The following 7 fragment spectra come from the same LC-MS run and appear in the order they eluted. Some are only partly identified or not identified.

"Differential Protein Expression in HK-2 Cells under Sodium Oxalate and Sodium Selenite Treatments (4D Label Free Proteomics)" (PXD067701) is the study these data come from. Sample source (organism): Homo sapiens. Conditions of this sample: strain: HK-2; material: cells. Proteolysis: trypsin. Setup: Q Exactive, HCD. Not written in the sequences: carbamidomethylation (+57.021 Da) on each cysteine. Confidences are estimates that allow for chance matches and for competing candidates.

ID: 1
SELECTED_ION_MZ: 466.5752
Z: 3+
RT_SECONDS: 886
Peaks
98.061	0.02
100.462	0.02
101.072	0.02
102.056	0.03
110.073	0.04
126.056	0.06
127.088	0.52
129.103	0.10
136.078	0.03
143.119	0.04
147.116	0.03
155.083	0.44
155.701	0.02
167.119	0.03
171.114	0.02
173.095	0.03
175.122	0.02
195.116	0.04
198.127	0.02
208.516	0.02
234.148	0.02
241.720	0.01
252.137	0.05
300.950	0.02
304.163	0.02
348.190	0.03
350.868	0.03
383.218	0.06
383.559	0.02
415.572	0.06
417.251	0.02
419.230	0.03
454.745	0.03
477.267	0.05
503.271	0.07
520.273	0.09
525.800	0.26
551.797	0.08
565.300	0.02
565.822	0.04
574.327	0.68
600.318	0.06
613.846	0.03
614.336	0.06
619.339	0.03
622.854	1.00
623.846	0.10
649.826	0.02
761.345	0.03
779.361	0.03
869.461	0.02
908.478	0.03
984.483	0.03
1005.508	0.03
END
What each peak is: y1-H2O (129.103), y5 (520.273), a2 (143.119), y4 (419.230), b7-H2O (761.345), imm(Y) (136.078), y3 (348.190), y6 (619.339), b7 (779.361), y1 (147.116), y9 (984.483), b2 (171.114), y12 2+ (649.826), y2 (234.148), y8 (869.461)
Leading candidate: VADKDYSVTANSK
Assignment confidence: 90%
Order not shown by the fragments: D3-K4, Y6-S7

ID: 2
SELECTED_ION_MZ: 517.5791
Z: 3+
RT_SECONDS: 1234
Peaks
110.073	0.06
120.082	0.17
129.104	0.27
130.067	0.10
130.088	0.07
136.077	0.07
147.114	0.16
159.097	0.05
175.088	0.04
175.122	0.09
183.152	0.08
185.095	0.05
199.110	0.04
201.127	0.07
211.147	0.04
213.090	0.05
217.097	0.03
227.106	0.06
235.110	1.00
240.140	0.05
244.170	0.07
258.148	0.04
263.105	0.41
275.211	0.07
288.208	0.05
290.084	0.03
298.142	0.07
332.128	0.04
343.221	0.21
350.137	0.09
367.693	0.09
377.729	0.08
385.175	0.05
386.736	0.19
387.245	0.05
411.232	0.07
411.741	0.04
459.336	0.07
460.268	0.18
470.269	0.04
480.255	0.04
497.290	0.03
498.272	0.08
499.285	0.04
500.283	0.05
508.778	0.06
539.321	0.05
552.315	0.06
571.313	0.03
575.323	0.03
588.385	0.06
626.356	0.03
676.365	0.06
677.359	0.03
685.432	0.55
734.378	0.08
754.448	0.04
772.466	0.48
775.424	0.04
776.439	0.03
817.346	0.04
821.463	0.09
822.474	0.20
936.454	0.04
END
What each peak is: y1-H2O (129.104), y1 (147.114), y6 2+ (367.693), y6 (734.378), imm(Y) (136.077), y2 (244.170), y1-NH3 (130.088), b3-H2O 2+ (185.095), b2-H2O (240.140), b6 (817.346), b2 (258.148)
Leading candidate: KEEEWDPEYTPK
Assignment confidence: 50%
Other candidates: anything else, 50%

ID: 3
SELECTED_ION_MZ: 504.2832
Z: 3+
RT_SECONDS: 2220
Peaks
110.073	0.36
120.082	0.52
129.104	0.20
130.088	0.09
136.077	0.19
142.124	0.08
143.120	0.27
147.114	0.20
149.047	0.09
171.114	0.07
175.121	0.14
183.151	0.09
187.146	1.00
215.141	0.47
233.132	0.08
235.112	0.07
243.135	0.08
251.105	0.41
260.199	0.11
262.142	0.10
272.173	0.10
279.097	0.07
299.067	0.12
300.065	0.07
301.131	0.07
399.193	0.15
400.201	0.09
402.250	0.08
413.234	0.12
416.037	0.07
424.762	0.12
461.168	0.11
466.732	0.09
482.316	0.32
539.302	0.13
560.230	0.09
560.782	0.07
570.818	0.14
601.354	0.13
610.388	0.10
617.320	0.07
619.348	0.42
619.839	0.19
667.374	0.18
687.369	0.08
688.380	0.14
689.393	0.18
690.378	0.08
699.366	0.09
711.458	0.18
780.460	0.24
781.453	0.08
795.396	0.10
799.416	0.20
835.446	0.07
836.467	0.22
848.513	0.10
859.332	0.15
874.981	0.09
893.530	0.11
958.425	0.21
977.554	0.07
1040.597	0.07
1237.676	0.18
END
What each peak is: imm(F) (120.082), a2 (215.141), imm(H) (110.073), y6 (780.460), y5 (667.374), y1 (175.121), y4 (539.302), y7 (893.530), y11 2+ (699.366), b2 (243.135), y3 (402.250), y8 (1040.597)
Leading candidate: LENNFLLQHNIR
Assignment confidence: 98%
Order not shown by the fragments: N10-I11

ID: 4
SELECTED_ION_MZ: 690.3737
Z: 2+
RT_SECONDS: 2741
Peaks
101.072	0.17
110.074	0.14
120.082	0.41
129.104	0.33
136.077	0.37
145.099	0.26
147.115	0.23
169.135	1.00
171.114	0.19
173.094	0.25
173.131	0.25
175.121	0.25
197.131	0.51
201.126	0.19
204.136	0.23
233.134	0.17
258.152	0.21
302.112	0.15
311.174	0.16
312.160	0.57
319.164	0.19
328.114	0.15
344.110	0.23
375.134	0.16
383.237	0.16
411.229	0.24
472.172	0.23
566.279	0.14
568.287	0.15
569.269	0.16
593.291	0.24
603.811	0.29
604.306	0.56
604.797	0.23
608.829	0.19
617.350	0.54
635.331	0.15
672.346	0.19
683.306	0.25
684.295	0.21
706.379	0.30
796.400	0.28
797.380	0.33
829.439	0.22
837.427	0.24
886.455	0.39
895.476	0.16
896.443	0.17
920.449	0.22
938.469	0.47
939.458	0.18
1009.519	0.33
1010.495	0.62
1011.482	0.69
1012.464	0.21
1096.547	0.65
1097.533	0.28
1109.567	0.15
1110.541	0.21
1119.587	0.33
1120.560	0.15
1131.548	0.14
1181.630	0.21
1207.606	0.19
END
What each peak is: y11 (1096.547), y9 (938.469), y10 (1009.519), y1-H2O (129.104), y7 (706.379), y8 (837.427), y6 (593.291), y1 (147.115), y9-H2O (920.449), b2 (171.114)
Leading candidate: LGISATMLNASSSK
Assignment confidence: 90%
Order not shown by the fragments: L1-G2, N9-S13

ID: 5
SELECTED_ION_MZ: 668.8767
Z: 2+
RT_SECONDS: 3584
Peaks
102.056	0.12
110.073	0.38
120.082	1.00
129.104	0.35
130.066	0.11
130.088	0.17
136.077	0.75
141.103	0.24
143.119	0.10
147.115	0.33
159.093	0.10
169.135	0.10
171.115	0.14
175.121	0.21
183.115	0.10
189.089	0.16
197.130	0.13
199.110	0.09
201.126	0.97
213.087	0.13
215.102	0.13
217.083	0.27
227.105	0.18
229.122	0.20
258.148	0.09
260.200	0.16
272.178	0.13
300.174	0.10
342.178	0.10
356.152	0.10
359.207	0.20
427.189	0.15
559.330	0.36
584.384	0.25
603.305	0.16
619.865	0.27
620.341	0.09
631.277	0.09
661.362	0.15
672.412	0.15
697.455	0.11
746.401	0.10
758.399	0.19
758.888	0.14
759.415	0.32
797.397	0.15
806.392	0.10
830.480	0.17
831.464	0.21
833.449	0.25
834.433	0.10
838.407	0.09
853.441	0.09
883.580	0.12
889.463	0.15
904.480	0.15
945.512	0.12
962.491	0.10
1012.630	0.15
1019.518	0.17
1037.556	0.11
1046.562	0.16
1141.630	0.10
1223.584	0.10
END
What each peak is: none made
Leading candidate: none found

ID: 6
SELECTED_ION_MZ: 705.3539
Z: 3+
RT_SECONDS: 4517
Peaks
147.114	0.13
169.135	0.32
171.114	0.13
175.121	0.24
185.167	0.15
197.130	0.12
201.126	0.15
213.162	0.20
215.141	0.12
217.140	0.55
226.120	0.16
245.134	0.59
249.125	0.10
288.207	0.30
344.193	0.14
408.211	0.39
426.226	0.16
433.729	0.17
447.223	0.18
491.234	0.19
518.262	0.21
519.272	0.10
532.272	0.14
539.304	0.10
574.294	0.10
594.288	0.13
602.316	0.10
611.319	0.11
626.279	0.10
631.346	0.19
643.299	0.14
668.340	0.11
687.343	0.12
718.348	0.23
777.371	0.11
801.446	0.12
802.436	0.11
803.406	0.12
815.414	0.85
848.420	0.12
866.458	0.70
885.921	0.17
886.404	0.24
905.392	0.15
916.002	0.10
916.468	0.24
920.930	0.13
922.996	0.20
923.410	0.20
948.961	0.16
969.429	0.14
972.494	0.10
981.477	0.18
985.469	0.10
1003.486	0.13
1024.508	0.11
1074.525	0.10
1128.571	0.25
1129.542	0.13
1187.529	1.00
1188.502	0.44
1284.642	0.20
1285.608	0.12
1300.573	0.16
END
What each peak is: y7 (866.458), b2 (245.134), a2 (217.140), y3-H2O (408.211), y9 (1128.571), y1 (175.121), y11 (1284.642), y8 2+ (491.234), y8 (981.477), y16 2+ (885.921), y7 2+ (433.729), y3 (426.226), y5 (668.340), y4 (539.304)
Leading candidate: IMVPSGNMGVFDPTEIHNR
Assignment confidence: 99%
Order not shown by the fragments: I1-M2, P4-M8, G9-V10, P13-T14, H17-N18

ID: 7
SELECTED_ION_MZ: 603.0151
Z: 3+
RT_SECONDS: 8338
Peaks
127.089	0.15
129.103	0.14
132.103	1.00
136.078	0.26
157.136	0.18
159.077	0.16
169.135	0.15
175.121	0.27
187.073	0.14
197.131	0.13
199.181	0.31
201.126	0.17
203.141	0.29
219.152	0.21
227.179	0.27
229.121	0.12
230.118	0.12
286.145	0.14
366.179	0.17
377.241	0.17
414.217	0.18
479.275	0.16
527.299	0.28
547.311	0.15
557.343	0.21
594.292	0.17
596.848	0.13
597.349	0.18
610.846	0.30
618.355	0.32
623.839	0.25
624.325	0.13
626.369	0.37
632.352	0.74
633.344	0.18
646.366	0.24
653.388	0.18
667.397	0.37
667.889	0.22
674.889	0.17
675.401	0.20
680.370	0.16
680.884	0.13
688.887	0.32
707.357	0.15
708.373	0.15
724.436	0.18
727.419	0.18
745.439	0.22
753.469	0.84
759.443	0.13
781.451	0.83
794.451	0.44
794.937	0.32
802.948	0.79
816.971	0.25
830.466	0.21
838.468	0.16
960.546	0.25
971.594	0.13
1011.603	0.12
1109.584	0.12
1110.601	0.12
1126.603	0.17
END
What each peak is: y1 (132.103), b13 2+ (802.948), b10 2+ (632.352), b5 (626.369), b11 2+ (688.887), y2 (203.141), b4 (527.299), b10-NH3 2+ (623.839), y14-H2O 2+ (816.971), b12 2+ (745.439), b6 (727.419), b3 (414.217), internal-IDH (366.179), b14 2+ (838.468), b8 (1011.603)
Leading candidate: RQELVTK[Carbamyl]IDHILDAL
Assignment confidence: 85%
Other candidates: anything else, 15%
Order not shown by the fragments: R1-E3, K7-I8, D9-H10